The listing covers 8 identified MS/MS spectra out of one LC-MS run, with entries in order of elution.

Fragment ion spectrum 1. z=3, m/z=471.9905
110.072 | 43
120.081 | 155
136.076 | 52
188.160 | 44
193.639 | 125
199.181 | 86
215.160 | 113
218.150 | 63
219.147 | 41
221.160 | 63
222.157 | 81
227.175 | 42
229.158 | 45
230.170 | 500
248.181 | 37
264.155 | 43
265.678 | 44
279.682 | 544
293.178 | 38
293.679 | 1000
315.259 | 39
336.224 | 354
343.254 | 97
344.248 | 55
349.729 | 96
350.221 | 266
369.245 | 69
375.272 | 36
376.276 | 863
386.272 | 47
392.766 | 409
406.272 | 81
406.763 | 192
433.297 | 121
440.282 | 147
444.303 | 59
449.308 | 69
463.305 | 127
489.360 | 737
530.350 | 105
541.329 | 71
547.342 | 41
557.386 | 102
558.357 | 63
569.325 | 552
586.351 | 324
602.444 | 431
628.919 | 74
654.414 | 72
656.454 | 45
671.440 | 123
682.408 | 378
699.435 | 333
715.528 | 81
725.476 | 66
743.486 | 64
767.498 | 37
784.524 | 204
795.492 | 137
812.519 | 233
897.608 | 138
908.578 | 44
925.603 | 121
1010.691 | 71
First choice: [+229.1629]-RAELILLK[+229.1629]
Reliability: 99%
Next best: nothing close
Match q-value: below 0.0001
Protein: GRIP and coiled-coil domain-containing protein 2 (GCC2, Q8IWJ2)
Ions assigned:
110.072 | 43 ?
120.081 | 155 ?
136.076 | 52 ?
188.160 | 44 ?
193.639 | 125 b1^2
199.181 | 86 int(LI-28)
215.160 | 113 ?
218.150 | 63 ?
219.147 | 41 ?
221.160 | 63 ?
222.157 | 81 ?
227.175 | 42 int(LI)
229.158 | 45 b2^2
230.170 | 500 cleaved tag
248.181 | 37 ?
264.155 | 43 ?
265.678 | 44 ?
279.682 | 544 ?
293.178 | 38 ?
293.679 | 1000 b3^2
315.259 | 39 ?
336.224 | 354 ?
343.254 | 97 ?
344.248 | 55 ?
349.729 | 96 ?
350.221 | 266 b4^2
369.245 | 69 ?
375.272 | 36 ?
376.276 | 863 y1
386.272 | 47 b1
392.766 | 409 ?
406.272 | 81 ?
406.763 | 192 b5^2
433.297 | 121 ?
440.282 | 147 b2-17
444.303 | 59 ?
449.308 | 69 ?
463.305 | 127 b6^2
489.360 | 737 y2
530.350 | 105 ?
541.329 | 71 ?
547.342 | 41 ?
557.386 | 102 ?
558.357 | 63 a3
569.325 | 552 b3-17
586.351 | 324 b3
602.444 | 431 y3
628.919 | 74 ?
654.414 | 72 ?
656.454 | 45 ?
671.440 | 123 a4
682.408 | 378 b4-17
699.435 | 333 b4
715.528 | 81 y4
725.476 | 66 ?
743.486 | 64 ?
767.498 | 37 ?
784.524 | 204 a5
795.492 | 137 b5-17
812.519 | 233 b5
897.608 | 138 a6
908.578 | 44 b6-17
925.603 | 121 b6
1010.691 | 71 ?

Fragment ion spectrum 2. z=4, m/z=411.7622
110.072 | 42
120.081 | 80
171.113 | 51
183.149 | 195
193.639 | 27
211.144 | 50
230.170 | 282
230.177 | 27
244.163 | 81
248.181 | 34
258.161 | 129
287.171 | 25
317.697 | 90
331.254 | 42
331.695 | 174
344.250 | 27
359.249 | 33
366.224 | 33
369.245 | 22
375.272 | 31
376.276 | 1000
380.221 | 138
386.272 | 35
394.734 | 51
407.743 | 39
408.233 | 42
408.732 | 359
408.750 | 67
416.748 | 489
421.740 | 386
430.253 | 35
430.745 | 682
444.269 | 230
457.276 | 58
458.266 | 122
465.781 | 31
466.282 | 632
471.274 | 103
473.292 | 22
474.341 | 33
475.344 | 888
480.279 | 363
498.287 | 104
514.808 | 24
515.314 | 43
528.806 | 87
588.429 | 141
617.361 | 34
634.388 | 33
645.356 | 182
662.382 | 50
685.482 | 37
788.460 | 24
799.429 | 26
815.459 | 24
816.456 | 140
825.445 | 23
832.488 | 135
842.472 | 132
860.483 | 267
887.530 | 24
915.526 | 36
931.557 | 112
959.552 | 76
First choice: [+229.1629]-REFPTVPLVK[+229.1629]
Reliability: 99%
Next best: nothing close
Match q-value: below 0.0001
Protein: UTP--glucose-1-phosphate uridylyltransferase (UGP2, Q16851)
Ions assigned:
110.072 | 42 ?
120.081 | 80 imm(F)
171.113 | 51 ?
183.149 | 195 int(PL-28)
193.639 | 27 b1^2
211.144 | 50 int(PL)
230.170 | 282 cleaved tag
230.177 | 27 ?
244.163 | 81 ?
248.181 | 34 ?
258.161 | 129 b2^2
287.171 | 25 ?
317.697 | 90 ?
331.254 | 42 ?
331.695 | 174 b3^2
344.250 | 27 ?
359.249 | 33 y1-17
366.224 | 33 ?
369.245 | 22 ?
375.272 | 31 ?
376.276 | 1000 y1
380.221 | 138 b4^2
386.272 | 35 b1
394.734 | 51 ?
407.743 | 39 ?
408.233 | 42 ?
408.732 | 359 ?
408.750 | 67 ?
416.748 | 489 ?
421.740 | 386 b5-18^2
430.253 | 35 ?
430.745 | 682 b5^2
444.269 | 230 ?
457.276 | 58 ?
458.266 | 122 ?
465.781 | 31 ?
466.282 | 632 ?
471.274 | 103 b6-18^2
473.292 | 22 ?
474.341 | 33 ?
475.344 | 888 y2
480.279 | 363 b6^2
498.287 | 104 b2-17
514.808 | 24 ?
515.314 | 43 b2
528.806 | 87 b7^2
588.429 | 141 y3
617.361 | 34 ?
634.388 | 33 a3
645.356 | 182 b3-17
662.382 | 50 b3
685.482 | 37 y4
788.460 | 24 ?
799.429 | 26 ?
815.459 | 24 ?
816.456 | 140 ?
825.445 | 23 ?
832.488 | 135 a5
842.472 | 132 b5-18
860.483 | 267 b5
887.530 | 24 ?
915.526 | 36 ?
931.557 | 112 a6
959.552 | 76 b6

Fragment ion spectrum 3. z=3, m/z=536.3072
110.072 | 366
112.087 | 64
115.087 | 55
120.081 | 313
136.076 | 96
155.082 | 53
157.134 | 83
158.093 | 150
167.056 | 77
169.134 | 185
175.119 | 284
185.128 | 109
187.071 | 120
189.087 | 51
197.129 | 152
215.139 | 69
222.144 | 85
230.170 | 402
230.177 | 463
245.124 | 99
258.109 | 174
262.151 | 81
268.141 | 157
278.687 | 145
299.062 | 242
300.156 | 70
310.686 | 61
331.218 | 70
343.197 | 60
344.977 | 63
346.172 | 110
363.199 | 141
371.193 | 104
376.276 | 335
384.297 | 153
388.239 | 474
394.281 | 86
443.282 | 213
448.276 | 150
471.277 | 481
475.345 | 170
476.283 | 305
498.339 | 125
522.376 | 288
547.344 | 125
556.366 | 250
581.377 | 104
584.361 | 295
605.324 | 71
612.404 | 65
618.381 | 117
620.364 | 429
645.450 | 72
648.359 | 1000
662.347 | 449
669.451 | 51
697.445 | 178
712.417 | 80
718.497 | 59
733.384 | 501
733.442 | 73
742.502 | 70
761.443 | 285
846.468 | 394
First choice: [+229.1629]-TGM[+15.9949]ILLAGEITSR
Reliability: 99%
Next best: nothing close
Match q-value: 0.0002
Protein: S-adenosylmethionine synthase isoform type-2 (MAT2A, P31153)
Ions assigned:
110.072 | 366 ?
112.087 | 64 imm(R-17)
115.087 | 55 ?
120.081 | 313 ?
136.076 | 96 ?
155.082 | 53 ?
157.134 | 83 int(LA-28)
158.093 | 150 y1-17
167.056 | 77 ?
169.134 | 185 ?
175.119 | 284 y1
185.128 | 109 int(LA)
187.071 | 120 int(GE)
189.087 | 51 int(TS)
197.129 | 152 int(IT-18)
215.139 | 69 int(IT)
222.144 | 85 ?
230.170 | 402 cleaved tag
230.177 | 463 ?
245.124 | 99 y2-17
258.109 | 174 int(AGE)
262.151 | 81 y2
268.141 | 157 ?
278.687 | 145 ?
299.062 | 242 ?
300.156 | 70 int(GEI)
310.686 | 61 ?
331.218 | 70 b1
343.197 | 60 ?
344.977 | 63 ?
346.172 | 110 y3-17
363.199 | 141 y3
371.193 | 104 int(LAGE)
376.276 | 335 ?
384.297 | 153 ?
388.239 | 474 b2
394.281 | 86 ?
443.282 | 213 ?
448.276 | 150 ?
471.277 | 481 y9-18^2
475.345 | 170 ?
476.283 | 305 y4
498.339 | 125 ?
522.376 | 288 ?
547.344 | 125 ?
556.366 | 250 ?
581.377 | 104 ?
584.361 | 295 b4-64
605.324 | 71 y5
612.404 | 65 ?
618.381 | 117 ?
620.364 | 429 a4
645.450 | 72 ?
648.359 | 1000 b4
662.347 | 449 y6
669.451 | 51 ?
697.445 | 178 b5-64
712.417 | 80 ?
718.497 | 59 ?
733.384 | 501 y7
733.442 | 73 ?
742.502 | 70 ?
761.443 | 285 b5
846.468 | 394 y8

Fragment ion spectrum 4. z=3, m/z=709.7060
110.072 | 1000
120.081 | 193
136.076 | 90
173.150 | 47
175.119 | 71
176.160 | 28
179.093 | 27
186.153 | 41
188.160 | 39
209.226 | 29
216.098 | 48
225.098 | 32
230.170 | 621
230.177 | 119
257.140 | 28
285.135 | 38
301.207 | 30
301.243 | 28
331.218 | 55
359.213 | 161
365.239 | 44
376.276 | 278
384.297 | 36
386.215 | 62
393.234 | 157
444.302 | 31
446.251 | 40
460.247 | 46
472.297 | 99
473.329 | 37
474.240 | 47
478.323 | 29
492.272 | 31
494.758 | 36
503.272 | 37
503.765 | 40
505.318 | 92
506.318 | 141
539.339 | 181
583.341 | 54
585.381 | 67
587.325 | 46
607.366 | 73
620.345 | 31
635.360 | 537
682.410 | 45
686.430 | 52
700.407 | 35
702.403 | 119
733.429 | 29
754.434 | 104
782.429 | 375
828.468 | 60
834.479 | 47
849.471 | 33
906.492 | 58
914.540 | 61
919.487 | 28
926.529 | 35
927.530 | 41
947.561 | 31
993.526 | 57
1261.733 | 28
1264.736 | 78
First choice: [+229.1629]-YIEFHSQSGFYYK[+229.1629]
Reliability: 99%
Next best: nothing close
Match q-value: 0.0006
Protein: Nucleolar protein 10 (NOL10, Q9BSC4)
Ions assigned:
110.072 | 1000 imm(H)
120.081 | 193 imm(F)
136.076 | 90 imm(Y)
173.150 | 47 ?
175.119 | 71 ?
176.160 | 28 ?
179.093 | 27 ?
186.153 | 41 ?
188.160 | 39 ?
209.226 | 29 ?
216.098 | 48 int(SQ)
225.098 | 32 int(HS)
230.170 | 621 cleaved tag
230.177 | 119 ?
257.140 | 28 int(FH-28)
285.135 | 38 int(FH)
301.207 | 30 ?
301.243 | 28 ?
331.218 | 55 ?
359.213 | 161 ?
365.239 | 44 a1
376.276 | 278 y1
384.297 | 36 ?
386.215 | 62 ?
393.234 | 157 b1
444.302 | 31 ?
446.251 | 40 ?
460.247 | 46 b5^2
472.297 | 99 ?
473.329 | 37 ?
474.240 | 47 ?
478.323 | 29 a2
492.272 | 31 ?
494.758 | 36 b6-18^2
503.272 | 37 ?
503.765 | 40 b6^2
505.318 | 92 ?
506.318 | 141 b2
539.339 | 181 y2
583.341 | 54 ?
585.381 | 67 ?
587.325 | 46 ?
607.366 | 73 a3
620.345 | 31 ?
635.360 | 537 b3
682.410 | 45 ?
686.430 | 52 ?
700.407 | 35 ?
702.403 | 119 y3
733.429 | 29 ?
754.434 | 104 a4
782.429 | 375 b4
828.468 | 60 ?
834.479 | 47 ?
849.471 | 33 y4
906.492 | 58 y5
914.540 | 61 ?
919.487 | 28 b5
926.529 | 35 ?
927.530 | 41 ?
947.561 | 31 ?
993.526 | 57 y6
1261.733 | 28 ?
1264.736 | 78 ?

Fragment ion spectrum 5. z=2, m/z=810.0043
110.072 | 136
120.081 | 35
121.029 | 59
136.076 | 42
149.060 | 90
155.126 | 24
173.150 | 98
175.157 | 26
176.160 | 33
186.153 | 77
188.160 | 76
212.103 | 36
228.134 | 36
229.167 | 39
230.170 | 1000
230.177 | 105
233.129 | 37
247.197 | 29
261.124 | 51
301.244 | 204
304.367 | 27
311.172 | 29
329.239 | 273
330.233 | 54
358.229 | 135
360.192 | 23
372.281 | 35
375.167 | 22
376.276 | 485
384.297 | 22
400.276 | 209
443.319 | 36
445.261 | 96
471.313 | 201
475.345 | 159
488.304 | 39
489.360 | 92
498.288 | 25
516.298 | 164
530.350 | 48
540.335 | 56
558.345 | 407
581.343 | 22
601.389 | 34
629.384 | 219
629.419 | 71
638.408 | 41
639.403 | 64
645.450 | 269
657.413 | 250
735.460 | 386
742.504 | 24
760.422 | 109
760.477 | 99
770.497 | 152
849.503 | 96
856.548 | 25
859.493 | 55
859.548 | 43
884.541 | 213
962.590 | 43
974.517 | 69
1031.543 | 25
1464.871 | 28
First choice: [+229.1629]-VAASVLNPYVK[+229.1629]
Reliability: 99%
Next best: nothing close
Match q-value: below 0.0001
Protein: ATP synthase peripheral stalk subunit OSCP, mitochondrial (ATP5PO, P48047)
Ions assigned:
110.072 | 136 ?
120.081 | 35 ?
121.029 | 59 ?
136.076 | 42 imm(Y)
149.060 | 90 ?
155.126 | 24 ?
173.150 | 98 ?
175.157 | 26 ?
176.160 | 33 ?
186.153 | 77 ?
188.160 | 76 ?
212.103 | 36 int(NP)
228.134 | 36 int(LN)
229.167 | 39 ?
230.170 | 1000 cleaved tag
230.177 | 105 ?
233.129 | 37 int(PY-28)
247.197 | 29 ?
261.124 | 51 int(PY)
301.244 | 204 a1
304.367 | 27 ?
311.172 | 29 ?
329.239 | 273 b1
330.233 | 54 ?
358.229 | 135 ?
360.192 | 23 int(PYV)
372.281 | 35 a2
375.167 | 22 int(NPY)
376.276 | 485 y1
384.297 | 22 ?
400.276 | 209 b2
443.319 | 36 a3
445.261 | 96 ?
471.313 | 201 b3
475.345 | 159 y2
488.304 | 39 ?
489.360 | 92 ?
498.288 | 25 ?
516.298 | 164 ?
530.350 | 48 a4
540.335 | 56 b4-18
558.345 | 407 b4
581.343 | 22 ?
601.389 | 34 ?
629.384 | 219 ?
629.419 | 71 a5
638.408 | 41 y3
639.403 | 64 b5-18
645.450 | 269 ?
657.413 | 250 b5
735.460 | 386 y4
742.504 | 24 a6
760.422 | 109 ?
760.477 | 99 ?
770.497 | 152 b6
849.503 | 96 y5
856.548 | 25 a7
859.493 | 55 ?
859.548 | 43 ?
884.541 | 213 b7
962.590 | 43 y6
974.517 | 69 ?
1031.543 | 25 ?
1464.871 | 28 ?

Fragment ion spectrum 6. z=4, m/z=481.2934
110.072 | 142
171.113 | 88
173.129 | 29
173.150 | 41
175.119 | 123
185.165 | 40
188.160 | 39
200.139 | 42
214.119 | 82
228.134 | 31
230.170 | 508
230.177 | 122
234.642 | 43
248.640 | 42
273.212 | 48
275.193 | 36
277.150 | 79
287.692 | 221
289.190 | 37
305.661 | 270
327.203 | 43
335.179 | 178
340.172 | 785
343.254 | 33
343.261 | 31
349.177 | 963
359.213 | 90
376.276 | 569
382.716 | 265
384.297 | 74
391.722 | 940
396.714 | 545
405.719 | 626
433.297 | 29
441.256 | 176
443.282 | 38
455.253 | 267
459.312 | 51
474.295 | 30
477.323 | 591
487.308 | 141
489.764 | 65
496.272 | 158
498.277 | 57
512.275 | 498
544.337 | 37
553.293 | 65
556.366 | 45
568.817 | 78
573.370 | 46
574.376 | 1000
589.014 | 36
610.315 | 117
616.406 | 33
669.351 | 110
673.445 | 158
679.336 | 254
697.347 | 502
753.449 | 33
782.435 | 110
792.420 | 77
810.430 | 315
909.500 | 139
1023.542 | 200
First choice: [+229.1629]-EHGGSIVNIIVPTK[+229.1629]
Reliability: 99%
Next best: nothing close
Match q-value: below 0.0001
Protein: Peroxisomal trans-2-enoyl-CoA reductase (PECR, Q9BY49)
Ions assigned:
110.072 | 142 imm(H)
171.113 | 88 ?
173.129 | 29 ?
173.150 | 41 ?
175.119 | 123 ?
185.165 | 40 ?
188.160 | 39 ?
200.139 | 42 int(NI-28)
214.119 | 82 int(VN)
228.134 | 31 int(NI)
230.170 | 508 cleaved tag
230.177 | 122 ?
234.642 | 43 ?
248.640 | 42 b2^2
273.212 | 48 ?
275.193 | 36 ?
277.150 | 79 b3^2
287.692 | 221 y3^2
289.190 | 37 ?
305.661 | 270 b4^2
327.203 | 43 int(IVN)
335.179 | 178 ?
340.172 | 785 b5-18^2
343.254 | 33 ?
343.261 | 31 ?
349.177 | 963 b5^2
359.213 | 90 b1
376.276 | 569 y1
382.716 | 265 ?
384.297 | 74 ?
391.722 | 940 ?
396.714 | 545 b6-18^2
405.719 | 626 b6^2
433.297 | 29 ?
441.256 | 176 ?
443.282 | 38 ?
455.253 | 267 b7^2
459.312 | 51 y2-18
474.295 | 30 ?
477.323 | 591 y2
487.308 | 141 ?
489.764 | 65 ?
496.272 | 158 b2
498.277 | 57 ?
512.275 | 498 b8^2
544.337 | 37 ?
553.293 | 65 b3
556.366 | 45 y3-18
568.817 | 78 b9^2
573.370 | 46 ?
574.376 | 1000 y3
589.014 | 36 ?
610.315 | 117 b4
616.406 | 33 ?
669.351 | 110 a5
673.445 | 158 y4
679.336 | 254 b5-18
697.347 | 502 b5
753.449 | 33 ?
782.435 | 110 a6
792.420 | 77 b6-18
810.430 | 315 b6
909.500 | 139 b7
1023.542 | 200 b8

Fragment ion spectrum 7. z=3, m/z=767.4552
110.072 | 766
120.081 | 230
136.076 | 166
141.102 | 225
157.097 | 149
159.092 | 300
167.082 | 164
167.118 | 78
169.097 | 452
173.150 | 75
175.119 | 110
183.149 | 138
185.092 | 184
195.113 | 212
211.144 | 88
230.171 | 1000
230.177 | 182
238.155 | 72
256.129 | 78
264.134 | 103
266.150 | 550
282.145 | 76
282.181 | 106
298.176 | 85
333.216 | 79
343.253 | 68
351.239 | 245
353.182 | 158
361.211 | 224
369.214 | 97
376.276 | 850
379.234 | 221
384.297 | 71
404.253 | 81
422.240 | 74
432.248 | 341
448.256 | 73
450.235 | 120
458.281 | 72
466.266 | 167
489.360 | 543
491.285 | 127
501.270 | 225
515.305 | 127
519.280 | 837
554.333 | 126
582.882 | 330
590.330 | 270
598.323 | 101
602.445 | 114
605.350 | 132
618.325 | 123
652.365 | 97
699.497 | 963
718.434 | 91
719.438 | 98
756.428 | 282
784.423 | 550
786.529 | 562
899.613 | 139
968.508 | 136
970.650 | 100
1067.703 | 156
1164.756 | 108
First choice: [+229.1629]-MASPPAPSPAPPAISPIIK[+229.1629]
Reliability: 99%
Next best: nothing close
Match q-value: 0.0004
Protein: Cdc42 effector protein 1 (CDC42EP1, Q00587)
Ions assigned:
110.072 | 766 ?
120.081 | 230 ?
136.076 | 166 ?
141.102 | 225 int(PA-28)
157.097 | 149 int(SP-28)
159.092 | 300 ?
167.082 | 164 int(SP-18)
167.118 | 78 int(PP-28)
169.097 | 452 int(PA)
173.150 | 75 ?
175.119 | 110 ?
183.149 | 138 int(PI-28)
185.092 | 184 int(SP)
195.113 | 212 int(PP)
211.144 | 88 int(PI)
230.171 | 1000 cleaved tag
230.177 | 182 ?
238.155 | 72 ?
256.129 | 78 int(ASP)
264.134 | 103 int(SPP-18)
266.150 | 550 int(PPA)
282.145 | 76 int(SPP)
282.181 | 106 int(PAI)
298.176 | 85 int(ISP)
333.216 | 79 a1
343.253 | 68 ?
351.239 | 245 ?
353.182 | 158 int(ASPP)
361.211 | 224 b1
369.214 | 97 int(PAIS)
376.276 | 850 y1
379.234 | 221 int(PPAI)
384.297 | 71 ?
404.253 | 81 a2
422.240 | 74 ?
432.248 | 341 b2
448.256 | 73 ?
450.235 | 120 int(PPAPS)
458.281 | 72 ?
466.266 | 167 int(PPAIS)
489.360 | 543 y2
491.285 | 127 a3
501.270 | 225 b3-18
515.305 | 127 ?
519.280 | 837 b3
554.333 | 126 ?
582.882 | 330 y9^2
590.330 | 270 ?
598.323 | 101 b4-18
602.445 | 114 y3
605.350 | 132 ?
618.325 | 123 ?
652.365 | 97 ?
699.497 | 963 y4
718.434 | 91 ?
719.438 | 98 ?
756.428 | 282 a6
784.423 | 550 b6
786.529 | 562 y5
899.613 | 139 y6
968.508 | 136 b8
970.650 | 100 y7
1067.703 | 156 y8
1164.756 | 108 y9

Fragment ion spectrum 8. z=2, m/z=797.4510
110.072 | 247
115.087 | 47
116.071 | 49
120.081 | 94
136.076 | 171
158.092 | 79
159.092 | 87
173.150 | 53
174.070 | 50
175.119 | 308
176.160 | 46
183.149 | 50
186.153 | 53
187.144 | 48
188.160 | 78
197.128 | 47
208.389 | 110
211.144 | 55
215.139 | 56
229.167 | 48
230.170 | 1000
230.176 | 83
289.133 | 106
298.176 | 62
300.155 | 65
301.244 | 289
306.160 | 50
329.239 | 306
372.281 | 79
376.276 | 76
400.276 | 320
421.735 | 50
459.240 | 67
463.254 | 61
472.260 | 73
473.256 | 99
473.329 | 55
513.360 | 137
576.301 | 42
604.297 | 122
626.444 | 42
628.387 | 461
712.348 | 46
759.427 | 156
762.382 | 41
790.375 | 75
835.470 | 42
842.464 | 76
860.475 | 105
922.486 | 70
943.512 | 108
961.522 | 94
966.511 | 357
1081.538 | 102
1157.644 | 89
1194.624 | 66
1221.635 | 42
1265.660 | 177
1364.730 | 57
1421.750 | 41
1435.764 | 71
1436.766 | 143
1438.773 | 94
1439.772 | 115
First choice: [+229.1629]-VALDMTTLTIMR
Reliability: 99%
Next best: nothing close
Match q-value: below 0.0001
Protein: 26S proteasome regulatory subunit 10B (PSMC6, P62333)
Ions assigned:
110.072 | 247 ?
115.087 | 47 ?
116.071 | 49 ?
120.081 | 94 ?
136.076 | 171 ?
158.092 | 79 y1-17
159.092 | 87 ?
173.150 | 53 ?
174.070 | 50 ?
175.119 | 308 y1
176.160 | 46 ?
183.149 | 50 ?
186.153 | 53 ?
187.144 | 48 int(TL-28)
188.160 | 78 ?
197.128 | 47 int(TL-18)
208.389 | 110 ?
211.144 | 55 ?
215.139 | 56 int(TL)
229.167 | 48 ?
230.170 | 1000 cleaved tag
230.176 | 83 ?
289.133 | 106 y2-17
298.176 | 62 ?
300.155 | 65 int(ALD)
301.244 | 289 a1
306.160 | 50 y2
329.239 | 306 b1
372.281 | 79 a2
376.276 | 76 ?
400.276 | 320 b2
421.735 | 50 ?
459.240 | 67 ?
463.254 | 61 ?
472.260 | 73 ?
473.256 | 99 ?
473.329 | 55 ?
513.360 | 137 b3
576.301 | 42 ?
604.297 | 122 ?
626.444 | 42 ?
628.387 | 461 b4
712.348 | 46 ?
759.427 | 156 b5
762.382 | 41 ?
790.375 | 75 ?
835.470 | 42 y7
842.464 | 76 b6-18
860.475 | 105 b6
922.486 | 70 ?
943.512 | 108 b7-18
961.522 | 94 b7
966.511 | 357 y8
1081.538 | 102 y9
1157.644 | 89 b9-18
1194.624 | 66 y10
1221.635 | 42 ?
1265.660 | 177 y11
1364.730 | 57 ?
1421.750 | 41 ?
1435.764 | 71 ?
1436.766 | 143 ?
1438.773 | 94 ?
1439.772 | 115 ?

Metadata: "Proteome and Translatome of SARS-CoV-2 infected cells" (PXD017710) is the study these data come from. The sample was prepared from Homo sapiens. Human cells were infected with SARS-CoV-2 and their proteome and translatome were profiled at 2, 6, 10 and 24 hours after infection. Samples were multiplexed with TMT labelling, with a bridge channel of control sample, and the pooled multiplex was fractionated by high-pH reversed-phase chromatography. Sample details: run type: fraction series; material: cells; fraction: 7. enzyme=trypsin. Acquisition details: instrument Q Exactive HF, fragmentation HCD.